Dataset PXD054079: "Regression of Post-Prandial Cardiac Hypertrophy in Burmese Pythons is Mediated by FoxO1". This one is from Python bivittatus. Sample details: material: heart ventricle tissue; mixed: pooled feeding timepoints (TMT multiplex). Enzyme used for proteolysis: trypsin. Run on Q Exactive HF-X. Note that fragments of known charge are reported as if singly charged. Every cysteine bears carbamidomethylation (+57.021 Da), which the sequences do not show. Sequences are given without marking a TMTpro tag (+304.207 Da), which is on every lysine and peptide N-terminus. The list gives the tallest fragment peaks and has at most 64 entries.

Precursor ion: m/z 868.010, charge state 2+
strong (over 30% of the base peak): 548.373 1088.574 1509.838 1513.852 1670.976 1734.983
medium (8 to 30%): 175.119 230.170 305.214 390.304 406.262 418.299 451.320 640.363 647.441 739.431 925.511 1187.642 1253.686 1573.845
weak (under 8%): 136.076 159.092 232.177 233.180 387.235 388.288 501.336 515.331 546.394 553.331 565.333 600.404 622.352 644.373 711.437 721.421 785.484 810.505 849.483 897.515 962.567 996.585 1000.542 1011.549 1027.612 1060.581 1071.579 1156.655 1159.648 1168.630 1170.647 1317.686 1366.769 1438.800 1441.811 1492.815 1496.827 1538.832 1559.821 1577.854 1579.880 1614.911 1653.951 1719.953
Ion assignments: 136.076 imm(Y), 159.092 imm(W), 305.214 whole tag, 406.262 b1, 451.320 y1, 548.373 y2, 553.331 b2, 622.352 b3-H2O, 640.363 b3, 647.441 y3, 711.437 a4, 721.421 b4-H2O, 739.431 b4, 810.505 y4, 897.515 a5, 925.511 b5, 996.585 y5, 1060.581 a6, 1088.574 b6, 1159.648 a7, 1187.642 b7
Leading candidate: TFSVWYVPK (0.99)
Modifications: only the fixed ones; Theoretical neutral mass: 1734.0002 Da; Explained intensity: 40%; Bond coverage: 8 of 8; Order not fixed by the main ion series: none